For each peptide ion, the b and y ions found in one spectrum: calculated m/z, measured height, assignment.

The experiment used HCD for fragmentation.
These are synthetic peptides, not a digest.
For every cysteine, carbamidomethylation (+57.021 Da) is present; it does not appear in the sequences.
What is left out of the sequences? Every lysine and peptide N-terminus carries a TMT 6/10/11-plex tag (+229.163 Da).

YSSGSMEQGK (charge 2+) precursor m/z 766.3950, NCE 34
(376.276 37) = y1
(393.234 100) = b1
(433.297 68) = y2
(480.266 48) = b2
(561.356 64) = y3
(567.298 27) = b3
(624.319 17) = b4
(690.398 29) = y4
(711.351 30) = b5
(821.439 25) = y5
(842.392 23) = b6
(908.471 15) = y6
(965.492 31) = y7
(971.434 44) = b7
(1052.524 33) = y8
(1099.493 26) = b8
(1139.556 65) = y9
(1156.514 13) = b9

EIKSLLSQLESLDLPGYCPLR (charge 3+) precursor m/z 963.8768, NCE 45
(175.119 46) = y1
(288.203 5) = y2
(359.213 61) = b1
(385.256 31) = y3
(415.281 18) = b3²⁺
(458.797 58) = b4²⁺
(472.297 23) = b2
(515.339 62) = b5²⁺
(545.286 14) = y4
(571.881 45) = b6²⁺
(615.397 42) = b7²⁺
(679.426 44) = b8²⁺
(708.350 10) = y5
(735.968 9) = b9²⁺
(765.371 17) = y6
(800.490 10) = b10²⁺
(829.555 15) = b3
(862.424 65) = y7
(916.587 18) = b4
(958.061 3) = b13²⁺
(975.508 100) = y8
(1029.671 17) = b5
(1142.755 11) = b6
(1203.619 4) = y10
(1229.787 6) = b7
(1290.651 13) = y11
(1357.846 4) = b8
(1419.694 6) = y12

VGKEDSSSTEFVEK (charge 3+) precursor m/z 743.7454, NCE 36
(329.239 12) = b1
(376.276 54) = y1
(436.784 11) = b4²⁺
(494.297 100) = b5²⁺
(505.318 36) = y2
(537.813 4) = b6²⁺
(581.329 13) = b7²⁺
(604.387 26) = y3
(624.845 18) = b8²⁺
(675.369 17) = b9²⁺
(739.891 64) = b10²⁺
(751.455 29) = y4
(813.425 48) = b11²⁺
(862.959 24) = b12²⁺
(880.498 9) = y5
(927.480 22) = b13²⁺
(950.999 24) = y13²⁺
(981.545 11) = y6
(987.588 5) = b5
(1068.578 5) = y7
(1242.641 25) = y9

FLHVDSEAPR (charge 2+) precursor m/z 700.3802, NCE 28
(272.172 13) = y2
(343.209 50) = y3
(377.239 39) = b1
(490.323 36) = b2
(529.279 10) = b7²⁺
(559.283 100) = y5
(564.798 13) = b8²⁺
(627.382 13) = b3
(674.310 12) = y6
(726.450 11) = b4
(773.379 11) = y7
(841.477 76) = b5
(910.438 31) = y8
(1023.522 25) = y9
(1057.552 30) = b7
(1128.589 18) = b8

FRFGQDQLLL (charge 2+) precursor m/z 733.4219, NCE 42
(132.102 2) = y1
(245.186 3) = y2
(377.239 3) = b1
(433.248 4) = b5²⁺
(490.761 100) = b6²⁺
(533.340 2) = b2
(554.790 32) = b7²⁺
(611.333 5) = b8²⁺
(737.430 2) = b4
(865.488 2) = b5
(980.515 18) = b6
(1108.574 7) = b7
(1221.658 1) = b8

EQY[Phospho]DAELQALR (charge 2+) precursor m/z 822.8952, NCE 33
(175.119 100) = y1
(288.203 18) = y2
(487.271 28) = b2
(600.383 59) = y5
(729.425 7) = y6
(730.301 11) = b3
(800.462 97) = y7
(845.328 91) = b4
(915.489 10) = y8
(916.365 21) = b5
(1045.408 65) = b6
(1158.519 29) = y9
(1286.578 28) = y10
(1357.587 12) = b9
(1470.672 17) = b10

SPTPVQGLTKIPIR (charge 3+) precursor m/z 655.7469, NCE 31
(175.119 38) = y1
(317.202 50) = b1
(385.256 25) = y3
(515.303 25) = b3
(711.424 12) = b5
(725.969 25) = y11²⁺
(734.450 25) = b10²⁺
(790.992 38) = b11²⁺
(825.019 100) = y13²⁺
(896.061 38) = b13²⁺
(1126.751 25) = y8

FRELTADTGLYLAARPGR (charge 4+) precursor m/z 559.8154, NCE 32
(329.193 20) = y3
(531.793 80) = b7²⁺
(537.314 40) = y10²⁺
(556.331 20) = y5
(587.838 100) = y11²⁺
(610.827 60) = b9²⁺
(636.690 20) = b15³⁺
(645.352 60) = y12²⁺
(667.369 100) = b10²⁺
(680.870 40) = y13²⁺
(731.394 20) = y14²⁺
(748.901 80) = b11²⁺

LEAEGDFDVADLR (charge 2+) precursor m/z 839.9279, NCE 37
(175.119 17) = y1
(288.203 100) = y2
(343.254 13) = b1
(403.230 2) = y3
(472.297 18) = b2
(474.267 2) = y4
(543.334 9) = b3
(573.336 23) = y5
(672.377 11) = b4
(688.362 1) = y6
(729.398 4) = b5
(835.431 13) = y7
(844.425 22) = b6
(991.493 3) = b7
(1007.479 6) = y9
(1106.520 25) = b8
(1136.522 2) = y10
(1205.589 4) = b9
(1207.559 5) = y11
(1276.626 2) = b10
(1336.602 5) = y12
(1391.653 13) = b11